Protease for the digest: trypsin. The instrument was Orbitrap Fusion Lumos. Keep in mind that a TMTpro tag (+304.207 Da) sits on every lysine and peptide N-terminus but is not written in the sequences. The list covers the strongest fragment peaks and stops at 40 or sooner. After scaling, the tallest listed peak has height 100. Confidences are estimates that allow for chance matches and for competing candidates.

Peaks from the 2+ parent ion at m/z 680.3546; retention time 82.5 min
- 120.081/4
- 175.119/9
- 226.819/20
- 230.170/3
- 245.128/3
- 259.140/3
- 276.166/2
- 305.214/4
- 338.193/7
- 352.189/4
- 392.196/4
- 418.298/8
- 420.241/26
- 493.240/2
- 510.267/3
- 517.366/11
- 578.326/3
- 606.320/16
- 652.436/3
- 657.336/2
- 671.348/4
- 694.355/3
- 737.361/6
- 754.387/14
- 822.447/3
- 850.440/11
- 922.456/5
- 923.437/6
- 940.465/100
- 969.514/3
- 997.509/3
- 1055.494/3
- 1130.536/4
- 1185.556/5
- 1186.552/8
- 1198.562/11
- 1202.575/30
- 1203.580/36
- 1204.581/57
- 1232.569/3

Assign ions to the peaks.
| m/z | ion |
|---|---|
| 175.119 | y1 |
| 276.166 | y2 |
| 510.267 | y4 |
| 657.336 | y5 |
| 754.387 | y6 |
| 940.465 | y7 |
| 420.241 | b1 |
| 606.320 | b2 |
| 850.440 | b4 |
| 997.509 | b5 |
| 259.140 | y2-NH3 |
| 493.240 | y4-NH3 |
| 737.361 | y6-NH3 |
| 922.456 | y7-H2O |
| 923.437 | y7-NH3 |
| 578.326 | a2 |
| 822.447 | a4 |
| 969.514 | a5 |
| 671.348 | precursor-H2O^2 |
| 245.128 | internal-PF |
| 392.196 | internal-PFF |
| 120.081 | imm F |
| 305.214 | whole tag |

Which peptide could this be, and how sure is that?
DWPFFSTR 99%

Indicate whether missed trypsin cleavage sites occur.
No.